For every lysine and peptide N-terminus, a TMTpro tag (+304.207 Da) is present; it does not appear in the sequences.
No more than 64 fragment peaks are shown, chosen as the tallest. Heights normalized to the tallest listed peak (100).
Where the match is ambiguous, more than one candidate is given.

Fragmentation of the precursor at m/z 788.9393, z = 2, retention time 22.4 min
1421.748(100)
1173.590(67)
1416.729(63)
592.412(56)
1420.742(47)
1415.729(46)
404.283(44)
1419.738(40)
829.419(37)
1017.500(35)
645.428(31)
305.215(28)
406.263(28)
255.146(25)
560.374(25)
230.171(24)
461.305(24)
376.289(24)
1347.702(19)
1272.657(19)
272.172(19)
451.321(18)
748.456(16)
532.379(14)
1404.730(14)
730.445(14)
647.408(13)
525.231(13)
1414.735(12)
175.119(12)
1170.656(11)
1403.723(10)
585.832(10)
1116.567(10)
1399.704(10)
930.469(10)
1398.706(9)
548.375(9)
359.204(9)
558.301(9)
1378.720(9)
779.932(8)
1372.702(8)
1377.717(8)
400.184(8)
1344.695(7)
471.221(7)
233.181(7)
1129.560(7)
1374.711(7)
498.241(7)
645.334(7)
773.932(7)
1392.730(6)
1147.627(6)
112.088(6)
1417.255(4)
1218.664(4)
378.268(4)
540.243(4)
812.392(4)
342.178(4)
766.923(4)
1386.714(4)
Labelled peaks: 175.12 (y1) | 272.17 (y2) | 359.20 (y3) | 558.30 (y6) | 645.33 (y7) | 829.42 (y9) | 930.47 (y10) | 1017.50 (y11) | 1116.57 (y12) | 1173.59 (y13) | 404.28 (b1) | 461.31 (b2) | 560.37 (b3) | 647.41 (b4) | 748.46 (b5) | 1147.63 (b10) | 1218.66 (b11) | 255.15 (y2-NH3) | 342.18 (y3-NH3) | 812.39 (y9-NH3) | 730.45 (b5-H2O) | 376.29 (a1) | 532.38 (a3) | 779.93 (precursor-H2O++) | 400.18 (PSSGA internal) | 471.22 (PSSGAA internal) | 112.09 (immonium R-NH3) | 305.22 (tag ion)
Leading candidate: VGVSTPSSGAASPR (confident, 99%)
Molecular formula: C60[13C]7H114N18[15N]2O23; Monoisotopic mass: 1575.8541 Da; Mass error: +6.3 ppm; Measured neutral mass: 1575.864 Da; Residues whose order the peaks leave open: P6-S7, G9-A10

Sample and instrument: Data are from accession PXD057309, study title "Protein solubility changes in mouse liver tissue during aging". Organism of origin: Mus musculus. Sample conditions: run type: fraction series; material: liver; fraction: 31. Digested with trypsin. Acquisition: HCD on Orbitrap Exploris 480.